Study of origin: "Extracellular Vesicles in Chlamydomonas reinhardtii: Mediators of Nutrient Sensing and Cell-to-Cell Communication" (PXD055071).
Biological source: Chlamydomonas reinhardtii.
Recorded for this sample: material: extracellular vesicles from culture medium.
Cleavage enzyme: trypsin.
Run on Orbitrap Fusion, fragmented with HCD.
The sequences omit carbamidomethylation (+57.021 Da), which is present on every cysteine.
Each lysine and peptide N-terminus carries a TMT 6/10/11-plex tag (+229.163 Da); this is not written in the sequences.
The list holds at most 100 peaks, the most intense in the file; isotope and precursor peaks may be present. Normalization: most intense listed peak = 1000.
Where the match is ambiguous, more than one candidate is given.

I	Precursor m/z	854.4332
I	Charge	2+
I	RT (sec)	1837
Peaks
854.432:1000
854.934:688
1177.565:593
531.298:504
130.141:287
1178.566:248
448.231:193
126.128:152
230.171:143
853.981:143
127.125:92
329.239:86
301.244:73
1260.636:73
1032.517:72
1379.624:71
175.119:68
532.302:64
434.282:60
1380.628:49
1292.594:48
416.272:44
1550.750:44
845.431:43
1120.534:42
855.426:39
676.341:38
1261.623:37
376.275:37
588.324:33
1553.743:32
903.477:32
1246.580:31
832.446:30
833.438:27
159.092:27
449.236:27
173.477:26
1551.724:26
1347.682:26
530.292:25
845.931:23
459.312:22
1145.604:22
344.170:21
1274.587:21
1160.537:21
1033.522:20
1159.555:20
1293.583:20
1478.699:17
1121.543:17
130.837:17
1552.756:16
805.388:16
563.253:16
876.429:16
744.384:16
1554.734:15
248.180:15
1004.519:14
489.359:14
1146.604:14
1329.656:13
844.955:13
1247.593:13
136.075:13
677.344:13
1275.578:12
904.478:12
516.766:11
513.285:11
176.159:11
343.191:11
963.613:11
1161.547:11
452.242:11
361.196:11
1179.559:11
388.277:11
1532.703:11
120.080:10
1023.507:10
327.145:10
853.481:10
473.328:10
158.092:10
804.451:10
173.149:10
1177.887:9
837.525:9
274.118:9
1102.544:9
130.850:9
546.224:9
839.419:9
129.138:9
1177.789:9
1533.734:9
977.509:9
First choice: VSN(deam)GPFAEIDSWR (confidence 99%)
PTMs: deamidation on N3; Chemical formula: C74[13C]4H115N18[15N]O24; Calculated mass: 1706.8467 Da; Share of listed intensity explained: 85%; Cleavages seen: 12 of 12; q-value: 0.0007; Residues the ladder does not order: none
Peak annotations: 120.080 [imm(F)], 126.128 [tag reporter], 127.125 [tag reporter], 129.138 [tag reporter], 130.141 [tag reporter], 158.092 [y1-NH3], 159.092 [imm(W)], 175.119 [y1], 230.171 [cleaved tag], 274.118 [int(SW)], 301.244 [a1], 329.239 [b1], 343.191 [y2-H2O], 344.170 [y2-NH3], 361.196 [y2], 388.277 [a2], 416.272 [b2], 448.231 [y3], 449.236 [y3 13C], 513.285 [b3-H2O], 531.298 [b3], 532.302 [b3 13C], 546.224 [y4-NH3], 563.253 [y4], 588.324 [b4], 676.341 [y5], 677.344 [y5 13C], 804.451 [a6], 805.388 [y6], 832.446 [b6], 845.431 [parent-H2O²⁺], 845.931 [parent-H2O²⁺ 13C], 854.432 [parent²⁺], 854.934 [parent²⁺ 13C], 876.429 [y7], 903.477 [b7], 904.478 [b7 13C], 1023.507 [y8], 1032.517 [b8], 1033.522 [b8 13C], 1102.544 [y9-H2O], 1120.534 [y9], 1121.543 [y9 13C], 1145.604 [b9], 1146.604 [b9 13C], 1159.555 [y10-H2O], 1160.537 [y10-NH3], 1161.547 [y10-NH3 13C], 1177.565 [y10], 1178.566 [y10 13C], 1260.636 [b10], 1274.587 [y11-H2O], 1292.594 [y11], 1329.656 [b11-H2O], 1347.682 [b11], 1379.624 [y12], 1380.628 [y12 13C], 1533.734 [b12]